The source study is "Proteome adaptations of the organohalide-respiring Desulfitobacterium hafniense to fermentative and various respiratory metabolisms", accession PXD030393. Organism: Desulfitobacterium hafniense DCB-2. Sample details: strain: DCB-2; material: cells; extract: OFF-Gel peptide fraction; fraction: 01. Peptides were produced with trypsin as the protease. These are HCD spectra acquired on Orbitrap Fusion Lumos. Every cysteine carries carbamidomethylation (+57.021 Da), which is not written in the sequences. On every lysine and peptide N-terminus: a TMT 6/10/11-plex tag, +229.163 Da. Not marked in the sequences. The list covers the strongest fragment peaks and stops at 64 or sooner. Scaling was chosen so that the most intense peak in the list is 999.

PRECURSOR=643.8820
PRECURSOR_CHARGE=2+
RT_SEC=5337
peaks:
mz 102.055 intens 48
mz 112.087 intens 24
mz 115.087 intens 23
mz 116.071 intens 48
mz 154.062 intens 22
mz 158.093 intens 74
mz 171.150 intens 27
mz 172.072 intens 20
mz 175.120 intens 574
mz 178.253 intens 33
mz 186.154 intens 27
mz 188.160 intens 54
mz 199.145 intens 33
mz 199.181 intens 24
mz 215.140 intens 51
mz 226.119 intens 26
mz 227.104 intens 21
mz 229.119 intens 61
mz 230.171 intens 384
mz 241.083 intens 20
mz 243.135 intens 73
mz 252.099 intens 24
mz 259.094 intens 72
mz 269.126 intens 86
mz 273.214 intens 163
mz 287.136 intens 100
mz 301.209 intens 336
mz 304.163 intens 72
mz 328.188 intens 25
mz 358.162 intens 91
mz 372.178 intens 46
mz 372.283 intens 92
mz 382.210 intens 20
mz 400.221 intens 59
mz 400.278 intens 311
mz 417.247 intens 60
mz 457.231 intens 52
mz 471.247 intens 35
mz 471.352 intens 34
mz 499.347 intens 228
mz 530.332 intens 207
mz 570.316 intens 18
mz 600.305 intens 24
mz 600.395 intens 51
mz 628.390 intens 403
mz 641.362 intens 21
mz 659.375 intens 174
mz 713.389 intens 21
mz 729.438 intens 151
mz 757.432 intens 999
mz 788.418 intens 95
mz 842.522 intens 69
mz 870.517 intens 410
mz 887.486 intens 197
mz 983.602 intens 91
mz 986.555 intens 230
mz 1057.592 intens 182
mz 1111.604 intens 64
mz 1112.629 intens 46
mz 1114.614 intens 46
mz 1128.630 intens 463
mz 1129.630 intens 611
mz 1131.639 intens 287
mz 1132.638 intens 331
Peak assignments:
102.055: immonium E
112.087: immonium R-NH3
158.093: y1-NH3
171.150: internal VV-CO
175.120: y1
199.145: internal VV
215.140: internal EI-CO
229.119: internal VE
230.171: cleaved tag
241.083: internal EE-H2O
243.135: internal EI
259.094: internal EE
273.214: a1
287.136: y2-NH3
301.209: b1
304.163: y2
328.188: internal VVE
358.162: internal VEE
372.178: internal EEI
372.283: a2
400.221: y3-NH3
400.278: b2
417.247: y3
457.231: internal VVEE
471.247: internal VEEI
471.352: a3
499.347: b3
530.332: y4
600.395: a4
628.390: b4
641.362: y5-H2O
659.375: y5
729.438: a5
757.432: b5
788.418: y6
842.522: a6
870.517: b6
887.486: y7
983.602: b7
986.555: y8
Rank 1: AVVEEIIER - very high
Modified residues: only the fixed ones
Molecular formula: C54[13C]4H100N13[15N]O18
Share of listed intensity explained: 71%
Backbone bonds with an ion: 8 of 8
Source protein: Protein translocase subunit SecA (secA, Q24MT3)
Residues: 416-424
Organism: Desulfitobacterium hafniense